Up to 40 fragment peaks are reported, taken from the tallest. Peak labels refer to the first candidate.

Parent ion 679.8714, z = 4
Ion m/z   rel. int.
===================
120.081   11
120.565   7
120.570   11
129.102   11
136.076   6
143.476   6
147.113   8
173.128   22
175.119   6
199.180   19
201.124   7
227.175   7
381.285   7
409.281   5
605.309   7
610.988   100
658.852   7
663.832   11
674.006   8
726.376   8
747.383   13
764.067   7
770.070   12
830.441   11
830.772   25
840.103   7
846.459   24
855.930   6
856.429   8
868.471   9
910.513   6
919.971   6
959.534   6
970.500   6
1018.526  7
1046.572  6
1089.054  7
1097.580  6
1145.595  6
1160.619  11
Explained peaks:
147.113  y1 +K
910.513  y7
1089.054  y19²⁺
726.376  y19³⁺
1145.595  y20²⁺ +L
764.067  y20³⁺
830.772  y22³⁺ +SI
227.175  b2 +II
868.471  b16²⁺
129.102  y1-H2O
409.281  b4-H2O
199.180  a2
120.081  imm(F)
136.076  imm(Y)
Peptide matches: {"IISILGTPTKLEN(-17.03)EQDAYSRPLFK": "speculative, 20%", "IISILGTPTKLENEQ(-17.03)DAYSRPLFK": "speculative, 15%"}
The doubt is over which residue is modified.
Neutral mass: 2715.456 Da

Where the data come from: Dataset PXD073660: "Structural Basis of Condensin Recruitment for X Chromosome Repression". Sample from Caenorhabditis elegans. The sample: treatment: BS3 cross-linking; dose: 0.5 mM BS3; extract: in-gel trypsin digest of cross-linked bands. Proteolytic enzyme: trypsin. Note that the instrument was Orbitrap Ascend.